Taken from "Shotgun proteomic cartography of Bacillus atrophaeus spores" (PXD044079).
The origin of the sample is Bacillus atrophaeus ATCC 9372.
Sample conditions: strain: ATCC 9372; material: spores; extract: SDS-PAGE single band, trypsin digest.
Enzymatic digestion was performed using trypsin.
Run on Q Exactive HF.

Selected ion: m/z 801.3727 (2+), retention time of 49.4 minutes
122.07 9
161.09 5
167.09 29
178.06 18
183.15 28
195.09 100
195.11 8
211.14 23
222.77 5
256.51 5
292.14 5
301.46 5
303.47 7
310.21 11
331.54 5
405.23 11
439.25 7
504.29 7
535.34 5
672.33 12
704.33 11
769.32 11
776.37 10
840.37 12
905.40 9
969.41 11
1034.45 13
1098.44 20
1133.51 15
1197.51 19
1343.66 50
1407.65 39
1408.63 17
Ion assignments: 167.09 = a2+, 183.15 = int PI-CO, 195.09 = b2+, 211.14 = int PI, 292.14 = b3+, 310.21 = int PIV, 405.23 = b4+, 504.29 = b5+, 672.33 = y12-CH4SO++, 704.33 = y12++, 769.32 = y6+, 776.37 = y7-CH4SO+, 840.37 = y7+, 969.41 = y8+, 1034.45 = y9-CH4SO+, 1098.44 = y9+, 1133.51 = y10-CH4SO+, 1197.51 = y10+, 1343.66 = y12-CH4SO+, 1407.65 = y12+
Leading candidate: GHPIVEEAGFENM[Oxidation]R
Estimated confidence: 0.99
Modified residues: oxidation on M13
Precursor error: +0.3 ppm
Cleavages seen: 7 of 13
From protein: NAD-disulfide oxidoreductase (BATR1942_13880, A0ABM5M0M1)
Taxon: Bacillus atrophaeus